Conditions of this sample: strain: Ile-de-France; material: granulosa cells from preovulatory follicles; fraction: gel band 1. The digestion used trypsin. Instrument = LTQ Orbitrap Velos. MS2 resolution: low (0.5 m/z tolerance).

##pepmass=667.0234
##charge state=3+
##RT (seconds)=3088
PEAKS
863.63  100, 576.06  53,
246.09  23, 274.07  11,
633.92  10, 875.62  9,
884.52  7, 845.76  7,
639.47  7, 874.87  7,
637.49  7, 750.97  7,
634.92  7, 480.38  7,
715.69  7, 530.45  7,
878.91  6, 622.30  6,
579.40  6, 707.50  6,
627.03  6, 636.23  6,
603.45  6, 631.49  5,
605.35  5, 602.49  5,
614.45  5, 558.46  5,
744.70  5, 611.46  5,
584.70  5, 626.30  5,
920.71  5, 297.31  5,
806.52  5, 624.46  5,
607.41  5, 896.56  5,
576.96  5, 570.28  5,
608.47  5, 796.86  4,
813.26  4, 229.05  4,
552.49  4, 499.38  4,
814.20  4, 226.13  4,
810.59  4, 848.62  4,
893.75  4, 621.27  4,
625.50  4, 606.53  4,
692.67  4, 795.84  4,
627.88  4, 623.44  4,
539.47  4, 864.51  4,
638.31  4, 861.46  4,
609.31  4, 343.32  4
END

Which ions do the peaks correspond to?
246.09 y2, 480.38 y4, 579.40 y5, 707.50 y6, 806.52 y7, 863.63 y16^2, 576.06 y16^3, 274.07 b2, 499.38 b4, 570.28 b5, 884.52 b8

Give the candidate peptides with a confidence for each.
C[Carbamidomethyl]LPQADQAPLVVQVHPAR (0.99)

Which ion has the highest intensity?
The ion y16^2 accounts for m/z 863.63: the last 16 residues (PQADQAPLVVQVHPAR), charge 2+.

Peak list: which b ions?
b2, b4, b5 and b8.

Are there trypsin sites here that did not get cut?
Missed sites: 0.